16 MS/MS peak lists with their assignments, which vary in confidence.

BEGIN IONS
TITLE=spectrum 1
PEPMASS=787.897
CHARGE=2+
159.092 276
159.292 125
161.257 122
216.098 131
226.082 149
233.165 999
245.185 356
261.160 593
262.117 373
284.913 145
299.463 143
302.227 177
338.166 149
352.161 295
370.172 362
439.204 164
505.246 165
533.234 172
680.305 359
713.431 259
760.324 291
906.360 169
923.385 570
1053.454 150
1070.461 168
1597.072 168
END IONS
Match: FNEPGSQYFIFLL
Confidence: good, 90%
Modifications: none
Monoisotopic mass: 1573.7817 Da
Matched intensity: 40%
Taxon: Homo sapiens
Termini: one end was not made by the enzyme
Fragment ions: 245.185 is y2+; 262.117 is b2+; 370.172 is internal PGSQ; 533.234 is internal PGSQY; 680.305 is internal PGSQYF; 760.324 is b7+; 906.360 is b8-NH3+; 923.385 is b8+; 1070.461 is b9+

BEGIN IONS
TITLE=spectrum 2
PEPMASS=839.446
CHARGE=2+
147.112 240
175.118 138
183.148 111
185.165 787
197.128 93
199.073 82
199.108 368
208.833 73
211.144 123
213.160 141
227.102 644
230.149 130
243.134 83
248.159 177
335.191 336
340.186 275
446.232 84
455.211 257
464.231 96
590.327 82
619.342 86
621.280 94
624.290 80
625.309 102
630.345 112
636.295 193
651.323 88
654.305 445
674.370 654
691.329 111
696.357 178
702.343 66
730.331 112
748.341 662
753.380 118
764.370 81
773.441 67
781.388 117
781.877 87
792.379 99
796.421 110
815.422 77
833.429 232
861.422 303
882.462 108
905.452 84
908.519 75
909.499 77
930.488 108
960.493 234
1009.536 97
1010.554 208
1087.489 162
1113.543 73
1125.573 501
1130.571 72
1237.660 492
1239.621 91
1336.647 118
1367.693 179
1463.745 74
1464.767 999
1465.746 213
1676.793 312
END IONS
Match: LVPELDTIVPLESTK with an aluminium ion in place of three protons (+23.958 Da); the site is not settled
Confidence: good, 90%
Taxon: Homo sapiens
Fragment ions: 147.112 is y1+; 185.165 is a2+; 213.160 is b2+; 230.149 is y2-H2O+; 248.159 is y2+; 335.191 is y3+; 340.186 is internal PEL; 446.232 is y4-H2O+; 464.231 is y4+; 674.370 is y6+; 691.329 is b6+; 764.370 is a7+; 773.441 is y7+; 792.379 is b7+; 905.452 is b8+; 1239.621 is y11+; 1465.746 is y13+

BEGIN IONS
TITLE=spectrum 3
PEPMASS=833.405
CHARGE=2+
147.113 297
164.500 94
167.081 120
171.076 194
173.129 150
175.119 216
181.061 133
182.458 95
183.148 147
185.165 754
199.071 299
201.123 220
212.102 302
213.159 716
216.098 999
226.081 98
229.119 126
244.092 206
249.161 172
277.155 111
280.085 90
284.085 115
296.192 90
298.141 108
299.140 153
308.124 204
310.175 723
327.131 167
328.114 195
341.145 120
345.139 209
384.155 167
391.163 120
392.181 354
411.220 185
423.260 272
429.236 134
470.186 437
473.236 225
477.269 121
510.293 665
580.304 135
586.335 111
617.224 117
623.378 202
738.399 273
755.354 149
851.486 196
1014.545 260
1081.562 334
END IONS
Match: TNESGYYLDISLYK
Confidence: firm, 99%
Modifications: none
Monoisotopic mass: 1664.7934 Da
Matched intensity: 58%
Termini: one end was not made by the enzyme
Fragment ions: 147.113 is y1+; 173.129 is internal IS-CO; 199.071 is b2-NH3+; 201.123 is internal IS; 216.098 is b2+; 226.081 is internal NE-H2O; 229.119 is internal LD; 244.092 is internal NE; 249.161 is internal YL-CO; 277.155 is internal YL; 308.124 is internal SGY; 310.175 is y2+; 327.131 is b3-H2O+; 328.114 is b3-NH3+; 345.139 is b3+; 384.155 is internal GYY; 392.181 is internal YLD; 423.260 is y3+; 429.236 is internal LDIS; 477.269 is internal ISLY; 510.293 is y4+; 580.304 is y9-H2O++; 623.378 is y5+; 738.399 is y6+; 851.486 is y7+; 1014.545 is y8+

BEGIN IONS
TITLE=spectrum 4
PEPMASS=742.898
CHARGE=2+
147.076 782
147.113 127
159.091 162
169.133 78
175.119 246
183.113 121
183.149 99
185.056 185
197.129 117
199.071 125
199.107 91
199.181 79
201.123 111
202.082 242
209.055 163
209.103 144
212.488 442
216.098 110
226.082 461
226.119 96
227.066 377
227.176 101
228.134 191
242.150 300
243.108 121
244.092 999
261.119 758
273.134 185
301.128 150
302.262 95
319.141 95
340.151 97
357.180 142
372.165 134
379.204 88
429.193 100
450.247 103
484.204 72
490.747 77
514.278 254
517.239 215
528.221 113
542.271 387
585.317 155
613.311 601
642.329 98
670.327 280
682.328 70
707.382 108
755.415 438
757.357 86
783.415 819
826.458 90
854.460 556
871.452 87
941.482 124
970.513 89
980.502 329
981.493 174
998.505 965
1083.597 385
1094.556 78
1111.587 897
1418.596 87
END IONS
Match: LQYHAGLASGLLNQ
Confidence: firm, 99%
Modifications: none
Monoisotopic mass: 1483.7783 Da
Matched intensity: 69%
Taxon: Homo sapiens
Termini: one end was not made by the enzyme
Fragment ions: 147.076 is y1+; 199.181 is internal LL-CO; 209.103 is internal HA; 216.098 is internal ASG; 227.176 is internal LL; 228.134 is internal LN; 242.150 is b2+; 243.108 is y2-H2O+; 244.092 is y2-NH3+; 261.119 is y2+; 273.134 is internal YH-CO; 301.128 is internal YH; 357.180 is y3-NH3+; 372.165 is internal YHA; 490.747 is b10-H2O++; 514.278 is a4+; 542.271 is b4+; 585.317 is a5+; 613.311 is b5+; 670.327 is b6+; 755.415 is a7+; 783.415 is b7+; 826.458 is a8+; 854.460 is b8+; 941.482 is b9+; 970.513 is a10+; 980.502 is b10-H2O+; 998.505 is b10+; 1083.597 is a11+; 1094.556 is b11-NH3+; 1111.587 is b11+

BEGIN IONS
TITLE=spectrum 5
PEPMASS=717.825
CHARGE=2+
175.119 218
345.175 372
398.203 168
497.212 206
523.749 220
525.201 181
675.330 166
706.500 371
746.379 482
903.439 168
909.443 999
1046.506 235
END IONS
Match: EEEHYQEKADR selected as M+1
Confidence: fair, 75%
Fragment ions: 175.119 is y1+; 523.749 is y8++; 525.201 is b4+; 746.379 is y6+; 909.443 is y7+; 1046.506 is y8+

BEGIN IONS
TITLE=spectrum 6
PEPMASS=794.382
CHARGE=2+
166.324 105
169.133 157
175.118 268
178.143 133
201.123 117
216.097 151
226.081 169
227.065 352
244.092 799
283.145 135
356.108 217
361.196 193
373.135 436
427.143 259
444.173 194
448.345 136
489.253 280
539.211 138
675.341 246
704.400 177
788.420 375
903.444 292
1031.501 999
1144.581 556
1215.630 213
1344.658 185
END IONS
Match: DQEAIQDLWQWR
Confidence: firm, 99%
Modifications: none
Monoisotopic mass: 1586.7478 Da
Matched intensity: 85%
Taxon: Homo sapiens
Termini: one end was not made by the enzyme
Fragment ions: 175.118 is y1+; 216.097 is a2+; 226.081 is b2-H2O+; 227.065 is b2-NH3+; 244.092 is b2+; 356.108 is b3-NH3+; 361.196 is y2+; 373.135 is b3+; 427.143 is b4-NH3+; 444.173 is b4+; 489.253 is y3+; 675.341 is y4+; 788.420 is y5+; 903.444 is y6+; 1031.501 is y7+; 1144.581 is y8+; 1215.630 is y9+; 1344.658 is y10+

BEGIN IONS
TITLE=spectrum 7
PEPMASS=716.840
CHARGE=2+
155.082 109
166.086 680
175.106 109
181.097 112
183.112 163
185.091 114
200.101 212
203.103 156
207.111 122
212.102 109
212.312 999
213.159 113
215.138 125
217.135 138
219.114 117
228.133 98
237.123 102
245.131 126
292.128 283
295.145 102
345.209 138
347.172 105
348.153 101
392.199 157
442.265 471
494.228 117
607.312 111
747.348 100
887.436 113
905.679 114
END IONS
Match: TTYQIENFAQAF
Confidence: good, 90%
Modifications: none
Monoisotopic mass: 1431.6670 Da
Matched intensity: 30%
Taxon: Homo sapiens
Termini: one end was not made by the enzyme
Fragment ions: 166.086 is y1+; 175.106 is a2+; 185.091 is b2-H2O+; 203.103 is b2+; 219.114 is y2-H2O+; 237.123 is y2+; 347.172 is y3-H2O+; 348.153 is b3-H2O+; 494.228 is b4+; 607.312 is b5+

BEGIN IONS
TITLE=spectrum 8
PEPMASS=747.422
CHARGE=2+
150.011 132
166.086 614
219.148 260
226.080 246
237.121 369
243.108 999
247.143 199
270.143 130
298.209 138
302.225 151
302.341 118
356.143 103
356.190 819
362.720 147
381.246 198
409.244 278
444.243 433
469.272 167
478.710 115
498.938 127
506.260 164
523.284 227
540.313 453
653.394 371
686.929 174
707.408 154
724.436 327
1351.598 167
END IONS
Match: NQLLAIASSLFVAF
Confidence: firm, 99%
Modifications: none
Monoisotopic mass: 1492.8290 Da
Matched intensity: 69%
Taxon: Homo sapiens
Termini: one end was not made by the enzyme
Fragment ions: 166.086 is y1+; 219.148 is internal FV-CO; 226.080 is b2-NH3+; 237.121 is y2+; 243.108 is b2+; 247.143 is internal FV; 298.209 is internal LLA; 356.190 is b3+; 469.272 is b4+; 523.284 is b5-NH3+; 540.313 is b5+; 653.394 is b6+; 707.408 is b7-NH3+; 724.436 is b7+

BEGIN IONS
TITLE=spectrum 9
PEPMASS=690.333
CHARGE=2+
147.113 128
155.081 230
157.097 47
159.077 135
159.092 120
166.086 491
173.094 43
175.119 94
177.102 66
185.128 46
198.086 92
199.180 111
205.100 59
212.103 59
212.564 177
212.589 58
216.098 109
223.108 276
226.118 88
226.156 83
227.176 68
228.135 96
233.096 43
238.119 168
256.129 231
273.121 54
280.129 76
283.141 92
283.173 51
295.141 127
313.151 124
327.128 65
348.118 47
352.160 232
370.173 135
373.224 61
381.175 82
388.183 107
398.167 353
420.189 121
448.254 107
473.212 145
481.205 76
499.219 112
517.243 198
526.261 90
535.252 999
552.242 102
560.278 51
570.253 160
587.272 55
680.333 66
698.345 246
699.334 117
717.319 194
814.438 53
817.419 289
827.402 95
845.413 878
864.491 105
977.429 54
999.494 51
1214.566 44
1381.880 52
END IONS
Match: KPGAGDTAFPGTGGF
Confidence: firm, 99%
Modifications: none
Monoisotopic mass: 1378.6517 Da
Matched intensity: 65%
Taxon: Homo sapiens
Termini: one end was not made by the enzyme
Fragment ions: 155.081 is internal PG; 159.077 is internal GT; 166.086 is y1+; 173.094 is internal TA; 198.086 is internal GTG-H2O; 216.098 is internal GTG; 223.108 is y2+; 226.118 is internal PGA; 226.156 is b2+; 238.119 is internal PGT-H2O; 256.129 is internal PGT; 273.121 is internal GTGG; 280.129 is y3+; 283.141 is internal PGAG; 283.173 is b3+; 313.151 is internal PGTG; 370.173 is internal PGTGG; 381.175 is y4+; 398.167 is internal PGAGD; 420.189 is y5-H2O+; 517.243 is y6-H2O+; 526.261 is b6+; 535.252 is y6+; 680.333 is b8-H2O+; 698.345 is b8+; 817.419 is a9+; 827.402 is b9-H2O+; 845.413 is b9+; 999.494 is b11+; 1214.566 is b14+

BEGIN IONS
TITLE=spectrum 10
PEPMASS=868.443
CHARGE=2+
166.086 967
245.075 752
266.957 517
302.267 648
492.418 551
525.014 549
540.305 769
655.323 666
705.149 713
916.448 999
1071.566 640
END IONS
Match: DPTLLDNFLDEIIAF
Confidence: fair, 80%
Fragment ions: 166.086 is y1+; 245.075 is internal DE; 540.305 is b5+; 655.323 is b6+; 916.448 is b8+

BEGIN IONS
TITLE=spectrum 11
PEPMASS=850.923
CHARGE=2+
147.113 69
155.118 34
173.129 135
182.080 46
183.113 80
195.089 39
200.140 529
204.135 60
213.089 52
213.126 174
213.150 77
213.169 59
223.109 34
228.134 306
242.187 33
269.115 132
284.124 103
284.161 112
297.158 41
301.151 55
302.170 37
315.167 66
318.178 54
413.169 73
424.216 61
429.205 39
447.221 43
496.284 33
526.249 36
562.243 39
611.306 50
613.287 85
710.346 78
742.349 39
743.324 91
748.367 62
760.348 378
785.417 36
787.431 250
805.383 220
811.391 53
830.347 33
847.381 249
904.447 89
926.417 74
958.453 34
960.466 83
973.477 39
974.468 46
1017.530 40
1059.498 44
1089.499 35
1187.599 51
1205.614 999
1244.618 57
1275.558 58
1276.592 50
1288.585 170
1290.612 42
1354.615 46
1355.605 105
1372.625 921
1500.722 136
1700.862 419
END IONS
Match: SLKPGEELSPTDENGK
Confidence: firm, 99%
Modifications: none
Monoisotopic mass: 1699.8265 Da
Matched intensity: 37%
Taxon: Homo sapiens
Termini: one end was not made by the enzyme
Fragment ions: 147.113 is y1+; 173.129 is a2+; 183.113 is b2-H2O+; 204.135 is y2+; 284.124 is internal PGE; 301.151 is y3-NH3+; 318.178 is y3+; 413.169 is internal PGEE; 447.221 is y4+; 526.249 is internal PGEEL; 562.243 is y5+; 613.287 is internal PGEELS; 743.324 is y7-NH3+; 760.348 is y7+; 830.347 is y8-NH3+; 847.381 is y8+; 960.466 is y9+; 1089.499 is y10+; 1354.615 is y13-H2O+; 1355.605 is y13-NH3+; 1372.625 is y13+; 1500.722 is y14+

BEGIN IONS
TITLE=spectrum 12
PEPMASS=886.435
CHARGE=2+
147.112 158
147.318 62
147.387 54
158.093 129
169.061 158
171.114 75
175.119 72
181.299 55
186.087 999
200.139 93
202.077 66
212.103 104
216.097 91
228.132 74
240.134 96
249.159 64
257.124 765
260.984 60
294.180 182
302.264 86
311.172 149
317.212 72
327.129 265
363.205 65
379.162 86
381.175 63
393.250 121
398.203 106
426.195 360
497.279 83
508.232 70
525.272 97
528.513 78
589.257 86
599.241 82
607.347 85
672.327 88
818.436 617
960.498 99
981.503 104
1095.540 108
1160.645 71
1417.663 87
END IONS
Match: ANAVGYTNYPDNVVFK
Confidence: firm, 99%
Modifications: none
Monoisotopic mass: 1770.8577 Da
Matched intensity: 66%
Taxon: Homo sapiens
Termini: one end was not made by the enzyme
Fragment ions: 147.112 is y1+; 158.093 is a2+; 169.061 is b2-NH3+; 171.114 is internal AV; 186.087 is b2+; 216.097 is internal TN; 228.132 is internal AVG; 257.124 is b3+; 294.180 is y2+; 327.129 is internal PDN; 379.162 is internal YTN; 393.250 is y3+; 426.195 is internal PDNV; 818.436 is y7+; 981.503 is y8+; 1095.540 is y9+

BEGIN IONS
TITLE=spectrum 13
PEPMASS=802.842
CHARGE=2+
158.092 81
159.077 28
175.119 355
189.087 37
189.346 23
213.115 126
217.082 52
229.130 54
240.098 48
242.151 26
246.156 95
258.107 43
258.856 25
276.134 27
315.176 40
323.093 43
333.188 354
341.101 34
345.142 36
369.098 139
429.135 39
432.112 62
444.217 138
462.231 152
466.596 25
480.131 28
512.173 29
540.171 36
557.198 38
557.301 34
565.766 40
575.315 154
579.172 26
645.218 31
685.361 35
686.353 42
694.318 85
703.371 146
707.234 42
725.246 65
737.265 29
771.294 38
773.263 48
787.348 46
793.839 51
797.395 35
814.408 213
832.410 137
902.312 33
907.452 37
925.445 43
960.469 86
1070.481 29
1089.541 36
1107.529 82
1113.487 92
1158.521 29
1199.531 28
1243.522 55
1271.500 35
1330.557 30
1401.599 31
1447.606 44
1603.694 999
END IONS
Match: SEQEFQEQLESAR + an aluminium ion in place of three protons (+23.958 Da) (site open)
Confidence: good, 90%
Taxon: Homo sapiens
Fragment ions: 158.092 is y1-NH3+; 159.077 is internal SA; 175.119 is y1+; 189.087 is a2+; 217.082 is b2+; 229.130 is y2-NH3+; 240.098 is internal EQ-H2O; 242.151 is internal QL; 246.156 is y2+; 258.107 is internal EQ; 276.134 is internal FQ; 315.176 is y3-H2O+; 333.188 is y3+; 345.142 is b3+; 429.135 is internal QE(+23.96)F; 444.217 is y4-H2O+; 462.231 is y4+; 480.131 is b4-H2O+; 557.198 is internal QE(+23.96)FQ; 557.301 is y5-H2O+; 575.315 is y5+; 645.218 is b5+; 685.361 is y6-H2O+; 686.353 is y6-NH3+; 703.371 is y6+; 773.263 is b6+; 793.839 is prec-H2O++; 814.408 is y7-H2O+; 832.410 is y7+; 902.312 is b7+; 960.469 is y8+; 1089.541 is y9-H2O+; 1107.529 is y9+; 1243.522 is y10-NH3+

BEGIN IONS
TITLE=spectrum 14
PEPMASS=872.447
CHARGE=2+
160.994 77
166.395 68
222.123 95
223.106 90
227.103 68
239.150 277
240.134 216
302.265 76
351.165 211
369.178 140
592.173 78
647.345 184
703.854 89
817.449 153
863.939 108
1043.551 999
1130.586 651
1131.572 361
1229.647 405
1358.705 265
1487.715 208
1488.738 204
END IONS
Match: QKEEVSPEAVGVTSQR
Confidence: good, 90%
Modifications: none
Monoisotopic mass: 1742.8799 Da
Matched intensity: 73%
Taxon: Homo sapiens
Fragment ions: 227.103 is internal PE; 239.150 is b2-H2O+; 240.134 is b2-NH3+; 369.178 is b3-NH3+; 647.345 is y6+; 817.449 is y8+; 863.939 is prec-NH3++; 1043.551 is y10+; 1130.586 is y11+; 1229.647 is y12+; 1358.705 is y13+; 1487.715 is y14+

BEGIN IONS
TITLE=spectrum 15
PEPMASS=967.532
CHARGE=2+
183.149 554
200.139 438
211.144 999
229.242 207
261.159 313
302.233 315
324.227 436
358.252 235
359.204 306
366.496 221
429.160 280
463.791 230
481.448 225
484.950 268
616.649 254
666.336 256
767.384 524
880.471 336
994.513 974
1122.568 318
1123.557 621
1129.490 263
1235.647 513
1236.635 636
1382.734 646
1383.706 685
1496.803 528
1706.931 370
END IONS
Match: NIPLLFLQ(+0.98)NITGFMVGR
Confidence: firm, 98%
Modifications: deamidation on Q8
Monoisotopic mass: 1933.0495 Da
Matched intensity: 64%
Taxon: Homo sapiens
Fragment ions: 183.149 is internal IP-CO; 200.139 is a2+; 211.144 is internal IP; 261.159 is internal LF; 324.227 is internal IPL; 666.336 is y6+; 767.384 is y7+; 880.471 is y8+; 994.513 is y9+; 1123.557 is y10+; 1236.635 is y11+; 1383.706 is y12+; 1496.803 is y13+; 1706.931 is y15+

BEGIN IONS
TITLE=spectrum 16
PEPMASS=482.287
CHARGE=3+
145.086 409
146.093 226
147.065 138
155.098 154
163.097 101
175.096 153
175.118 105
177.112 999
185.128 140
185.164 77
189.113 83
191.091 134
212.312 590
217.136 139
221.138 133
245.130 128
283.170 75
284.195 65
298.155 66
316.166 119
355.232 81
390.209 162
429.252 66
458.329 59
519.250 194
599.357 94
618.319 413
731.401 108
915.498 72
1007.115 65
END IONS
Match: MIALVALLVEQSR selected as M+2
Confidence: firm, 99%
Modifications: none
Monoisotopic mass: 1441.8327 Da
Matched intensity: 33%
Taxon: Homo sapiens
Fragment ions: 175.118 is y1+; 217.136 is a2+; 245.130 is b2+; 284.195 is internal ALV; 298.155 is b3-H2O+; 316.166 is b3+; 355.232 is internal ALVA; 390.209 is y3+; 429.252 is b4+; 519.250 is y4+; 599.357 is b6+; 618.319 is y5+; 731.401 is y6+

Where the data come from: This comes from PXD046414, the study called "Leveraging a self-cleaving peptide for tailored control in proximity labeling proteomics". The sample derives from Homo sapiens. Digestion enzyme: trypsin. Tandem mass spectra were obtained on Q Exactive HF. Fragments with a clear isotope pattern were recalculated as singly charged ions.